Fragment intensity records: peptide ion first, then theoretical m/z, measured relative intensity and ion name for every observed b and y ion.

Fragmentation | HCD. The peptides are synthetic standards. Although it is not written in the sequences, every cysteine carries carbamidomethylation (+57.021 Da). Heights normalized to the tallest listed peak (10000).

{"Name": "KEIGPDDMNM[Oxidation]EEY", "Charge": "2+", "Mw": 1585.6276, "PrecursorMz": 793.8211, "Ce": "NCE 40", "peaks": [[182.0812,10000,"y(1)"],[258.1448,3333,"b(2)"],[371.2289,5599,"b(3)"],[428.2504,2134,"b(4)"],[640.3301,1333,"b(6)"],[755.3570,3600,"b(7)"],[886.3975,2401,"b(8)"],[1000.4404,3467,"b(9)"]]}

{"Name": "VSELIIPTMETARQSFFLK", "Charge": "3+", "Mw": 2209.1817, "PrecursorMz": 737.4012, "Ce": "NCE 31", "peaks": [[147.1128,600,"y(1)"],[187.1077,900,"b(2)"],[260.1969,700,"y(2)"],[316.1503,1500,"b(3)"],[407.2653,400,"y(3)"],[429.2344,1700,"b(4)"],[542.3184,700,"b(5)"],[554.3337,100,"y(4)"],[679.3503,200,"y(11)++"],[729.8741,300,"y(12)++"],[778.4005,10000,"y(13)++"],[834.9425,4800,"y(14)++"],[891.4846,2300,"y(15)++"],[948.0266,900,"y(16)++"],[996.5625,100,"y(8)"],[1012.5479,500,"y(17)++"],[1056.0640,500,"y(18)++"],[1097.6102,200,"y(9)"],[1226.6528,200,"y(10)"],[1357.6932,200,"y(11)"],[1555.7937,700,"y(13)"]]}

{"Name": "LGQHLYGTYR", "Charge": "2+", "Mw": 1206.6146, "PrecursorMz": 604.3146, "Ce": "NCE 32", "peaks": [[171.1128,400,"b(2)"],[175.1190,1300,"y(1)"],[299.1714,700,"b(3)"],[338.1823,400,"y(2)"],[436.2303,2400,"b(4)"],[439.2299,400,"y(3)"],[455.2325,6201,"y(7)++"],[496.2514,3701,"y(4)"],[519.2618,400,"y(8)++"],[547.7725,3101,"y(9)++"],[549.3143,1801,"b(5)"],[659.3148,10000,"y(5)"],[712.3777,600,"b(6)"],[772.3988,7500,"y(6)"],[870.4468,200,"b(8)"],[909.4577,3999,"y(7)"],[1037.5164,300,"y(8)"],[1094.5377,300,"y(9)"]]}

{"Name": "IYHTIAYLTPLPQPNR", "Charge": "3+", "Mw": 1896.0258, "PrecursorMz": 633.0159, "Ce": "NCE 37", "peaks": [[175.1190,1600,"y(1)"],[277.1547,300,"b(2)"],[306.1666,1700,"y(5)++"],[386.2146,2900,"y(3)"],[411.2350,100,"y(7)++"],[414.2136,1300,"b(3)"],[514.2732,500,"y(4)"],[515.2612,1600,"b(4)"],[611.3260,10000,"y(5)"],[628.3453,800,"b(5)"],[699.3824,2200,"b(6)"],[724.4100,800,"y(6)"],[821.4628,6099,"y(7)"],[862.4457,1801,"b(7)"],[922.5105,600,"y(8)"],[975.5298,400,"b(8)"]]}

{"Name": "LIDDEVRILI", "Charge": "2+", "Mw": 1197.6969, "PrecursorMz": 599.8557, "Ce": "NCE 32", "peaks": [[132.1019,300,"y(1)"],[227.1754,1400,"b(2)"],[245.1860,300,"y(2)"],[342.2024,400,"b(3)"],[421.2243,400,"b(7)++"],[514.3712,500,"y(4)"],[613.4396,1000,"y(5)"],[742.4822,1000,"y(6)"],[841.4414,1500,"b(7)"],[857.5091,1600,"y(7)"],[954.5255,1400,"b(8)"],[972.5360,10000,"y(8)"],[1067.6095,300,"b(9)"],[1085.6201,1000,"y(9)"]]}

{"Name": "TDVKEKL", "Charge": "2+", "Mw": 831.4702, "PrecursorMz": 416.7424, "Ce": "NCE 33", "peaks": [[132.1019,4600,"y(1)"],[217.0819,10000,"b(2)"],[260.1969,5098,"y(2)"],[308.7050,4700,"y(5)++"],[316.1503,900,"b(3)"],[351.1951,800,"b(6)++"],[366.2185,2500,"y(6)++"],[389.2395,3601,"y(3)"],[444.2453,400,"b(4)"],[517.3344,8301,"y(4)"],[573.2878,1700,"b(5)"],[616.4028,6401,"y(5)"],[701.3828,900,"b(6)"],[731.4298,3501,"y(6)"]]}

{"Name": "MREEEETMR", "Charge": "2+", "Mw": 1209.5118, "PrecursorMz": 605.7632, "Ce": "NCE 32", "peaks": [[175.1190,10000,"y(1)"],[288.1489,2400,"b(2)"],[306.1594,2400,"y(2)"],[407.2071,4199,"y(3)"],[536.2497,2200,"y(4)"],[546.2341,3101,"b(4)"],[665.2923,2900,"y(5)"],[794.3349,2500,"y(6)"],[804.3193,4299,"b(6)"],[905.3669,3000,"b(7)"],[923.3775,7402,"y(7)"],[1036.4073,3000,"b(8)"]]}

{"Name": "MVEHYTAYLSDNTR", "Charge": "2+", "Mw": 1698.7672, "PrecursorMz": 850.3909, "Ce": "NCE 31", "peaks": [[175.1190,700,"y(1)"],[231.1162,1200,"b(2)"],[276.1666,300,"y(2)"],[360.1588,300,"b(3)"],[390.2096,2800,"y(3)"],[497.2177,2900,"b(4)"],[498.2182,200,"b(8)++"],[505.2365,400,"y(4)"],[592.2686,1700,"y(5)"],[660.2810,1600,"b(5)"],[670.8151,3000,"y(11)++"],[705.3526,1899,"y(6)"],[735.3364,800,"y(12)++"],[761.3287,600,"b(6)"],[784.8706,300,"y(13)++"],[832.3658,700,"b(7)"],[868.4159,3301,"y(7)"],[939.4531,3899,"y(8)"],[995.4291,500,"b(8)"],[1040.5007,10000,"y(9)"],[1108.5132,200,"b(9)"],[1203.5641,8701,"y(10)"],[1310.5721,100,"b(11)"],[1340.6229,1600,"y(11)"],[1469.6655,900,"y(12)"]]}

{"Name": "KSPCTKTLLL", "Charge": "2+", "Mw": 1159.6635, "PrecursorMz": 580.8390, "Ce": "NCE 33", "peaks": [[132.1019,1290,"y(1)"],[216.1343,4031,"b(2)"],[245.1860,4031,"y(2)"],[313.1870,323,"b(3)"],[351.6838,323,"b(6)++"],[358.2700,161,"y(3)"],[402.2076,484,"b(7)++"],[458.7497,1452,"b(8)++"],[473.2755,10000,"y(8)++"],[515.2917,1935,"b(9)++"],[516.7916,484,"y(9)++"],[574.2654,1774,"b(5)"],[587.4127,806,"y(5)"],[688.4603,1612,"y(6)"],[702.3604,2904,"b(6)"],[803.4080,806,"b(7)"],[848.4910,1774,"y(7)"],[916.4921,2581,"b(8)"],[945.5438,6933,"y(8)"],[1029.5762,645,"b(9)"],[1032.5758,2096,"y(9)"]]}

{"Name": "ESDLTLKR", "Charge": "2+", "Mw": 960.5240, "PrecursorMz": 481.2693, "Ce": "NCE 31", "peaks": [[175.1190,3101,"y(1)"],[217.0819,500,"b(2)"],[259.1765,700,"y(4)++"],[303.2139,2400,"y(2)"],[315.7185,2300,"y(5)++"],[332.1089,1200,"b(3)"],[373.2320,1500,"y(6)++"],[416.2980,4099,"y(3)"],[416.7480,2400,"y(7)++"],[517.3456,10000,"y(4)"],[630.4297,3301,"y(5)"],[745.4567,3999,"y(6)"],[832.4887,1600,"y(7)"]]}

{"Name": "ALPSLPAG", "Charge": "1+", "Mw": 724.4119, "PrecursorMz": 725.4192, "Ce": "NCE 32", "peaks": [[147.0764,100,"y(2)"],[185.1284,600,"b(2)"],[244.1292,10000,"y(3)"],[282.1812,500,"b(3)"],[357.2133,1100,"y(4)"],[369.2133,3201,"b(4)"],[482.2973,800,"b(5)"],[541.2980,2100,"y(6)"]]}

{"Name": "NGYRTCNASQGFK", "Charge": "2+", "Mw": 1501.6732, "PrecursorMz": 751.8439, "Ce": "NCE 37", "peaks": [[147.1128,10000,"y(1)"],[172.0717,1000,"b(2)"],[294.1812,4299,"y(2)"],[335.1350,900,"b(3)"],[351.2027,3401,"y(3)"],[469.2009,1100,"b(8)++"],[491.2361,1200,"b(4)"],[605.2569,1200,"b(11)++"],[637.3304,800,"y(6)"],[866.3574,2800,"b(7)"],[937.3945,2000,"b(8)"],[1024.4265,3401,"b(9)"],[1152.4851,1899,"b(10)"],[1209.5066,4700,"b(11)"]]}